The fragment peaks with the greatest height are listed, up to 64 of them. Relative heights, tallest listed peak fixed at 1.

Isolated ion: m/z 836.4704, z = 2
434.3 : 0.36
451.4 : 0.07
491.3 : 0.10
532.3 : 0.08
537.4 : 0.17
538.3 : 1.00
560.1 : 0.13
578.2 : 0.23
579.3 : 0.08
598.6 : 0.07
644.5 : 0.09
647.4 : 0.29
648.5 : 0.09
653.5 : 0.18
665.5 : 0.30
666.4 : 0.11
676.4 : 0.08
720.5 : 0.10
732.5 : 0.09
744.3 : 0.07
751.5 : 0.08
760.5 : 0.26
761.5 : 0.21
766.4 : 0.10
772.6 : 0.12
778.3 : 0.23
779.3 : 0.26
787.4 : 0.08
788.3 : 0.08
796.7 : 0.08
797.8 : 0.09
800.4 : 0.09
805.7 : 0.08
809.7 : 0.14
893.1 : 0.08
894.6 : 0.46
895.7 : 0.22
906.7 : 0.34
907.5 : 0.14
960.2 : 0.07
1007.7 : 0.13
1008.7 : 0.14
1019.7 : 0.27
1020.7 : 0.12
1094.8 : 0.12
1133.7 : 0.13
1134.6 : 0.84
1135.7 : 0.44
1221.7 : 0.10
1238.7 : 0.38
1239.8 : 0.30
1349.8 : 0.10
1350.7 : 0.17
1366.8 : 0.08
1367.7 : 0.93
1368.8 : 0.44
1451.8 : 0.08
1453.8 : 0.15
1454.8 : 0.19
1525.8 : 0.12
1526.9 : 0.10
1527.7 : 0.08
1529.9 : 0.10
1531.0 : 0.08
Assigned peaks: 451.4: y1 +K[iTRAQ8plex], 538.3: y2 +S, 653.5: y3 +D, 766.4: y4 +I, 894.6: y6 +GA, 1007.7: y7 +I, 1094.8: y8 +S, 1238.7: y10 +GS, 434.3: b1 +[iTRAQ8plex]-E, 491.3: b2 +G, 578.2: b3 +S, 665.5: b4 +S, 778.3: b5 +I, 906.7: b7 +GA, 1019.7: b8 +I, 1134.6: b9 +D, 1221.7: b10 +S, 647.4: b4-18, 760.5: b5-18, 579.3: b3 isotope, 648.5: b4-18 isotope, 666.4: b4 isotope, 895.7: y6 isotope, 907.5: b7 isotope, 1020.7: b8 isotope, 1135.7: b9 isotope, 1239.8: y10 isotope
Assignment: [iTRAQ8plex]-EGSSIGAIDSK[iTRAQ8plex] (0.99)
Calculated monoisotopic mass: 1670.9300 Da
Mass error: -2.3 ppm
Explained intensity: 58%
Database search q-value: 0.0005

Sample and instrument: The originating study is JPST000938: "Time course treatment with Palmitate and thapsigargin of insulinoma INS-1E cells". The sample derives from Rattus rattus. The sample: material: INS-1E insulinoma cells; strain: INS-1E. Digestion of the proteins employed trypsin. MS/MS on LTQ Orbitrap Velos, fragmentation by CID. Low-resolution MS/MS; allow 0.5 m/z on fragment masses.